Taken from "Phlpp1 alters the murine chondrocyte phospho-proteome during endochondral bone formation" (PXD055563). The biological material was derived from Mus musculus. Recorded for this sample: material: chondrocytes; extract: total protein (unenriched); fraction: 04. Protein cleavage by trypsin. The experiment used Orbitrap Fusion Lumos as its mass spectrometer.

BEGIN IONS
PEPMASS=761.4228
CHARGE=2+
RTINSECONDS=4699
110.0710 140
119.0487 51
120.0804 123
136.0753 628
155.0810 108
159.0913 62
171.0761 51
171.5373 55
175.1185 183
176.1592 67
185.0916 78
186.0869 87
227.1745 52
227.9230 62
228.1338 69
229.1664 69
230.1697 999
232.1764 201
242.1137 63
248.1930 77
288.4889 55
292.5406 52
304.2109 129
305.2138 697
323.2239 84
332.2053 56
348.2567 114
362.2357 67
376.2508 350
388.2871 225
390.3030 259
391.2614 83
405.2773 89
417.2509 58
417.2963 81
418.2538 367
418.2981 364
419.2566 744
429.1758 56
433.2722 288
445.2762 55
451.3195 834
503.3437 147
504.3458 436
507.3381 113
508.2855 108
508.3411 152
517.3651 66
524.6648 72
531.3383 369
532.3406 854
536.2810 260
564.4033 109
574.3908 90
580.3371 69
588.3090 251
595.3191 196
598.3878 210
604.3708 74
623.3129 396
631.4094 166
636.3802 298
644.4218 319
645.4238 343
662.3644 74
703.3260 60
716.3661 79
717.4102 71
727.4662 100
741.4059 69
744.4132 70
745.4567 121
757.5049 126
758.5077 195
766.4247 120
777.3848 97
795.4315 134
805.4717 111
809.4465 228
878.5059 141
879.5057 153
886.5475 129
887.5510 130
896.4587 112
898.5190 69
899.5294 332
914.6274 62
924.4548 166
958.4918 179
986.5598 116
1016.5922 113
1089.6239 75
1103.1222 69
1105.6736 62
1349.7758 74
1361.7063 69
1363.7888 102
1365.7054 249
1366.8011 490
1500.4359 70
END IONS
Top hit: (+304.21)-AC(+57.02)SPGFFK(+304.21), secure
Calculated monoisotopic mass: 1520.8307 Da
Cleavages seen: 6 of 7
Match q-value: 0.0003
Species: Mus musculus
Neutral mass: 1520.831 Da
Order taken from the database: P4-G5
Fragment ions: 120.08 = F immonium, 305.21 = whole tag, 348.26 = a1, 376.25 = b1, 451.32 = y1, 508.29 = a2, 536.28 = b2, 595.32 = a3, 598.39 = y2, 623.31 = b3, 745.46 = y3, 777.38 = b5, 896.46 = a6, 899.53 = y5, 924.45 = b6, 986.56 = y6
Probable second peptide in the scan: (+304.21)-QFSQYIK(+304.21)/2 at m/z 761.45, with 564.40 = y2, 580.34 = b2, 727.47 = y3, 795.43 = b4, 958.49 = b5, 1089.62 = y6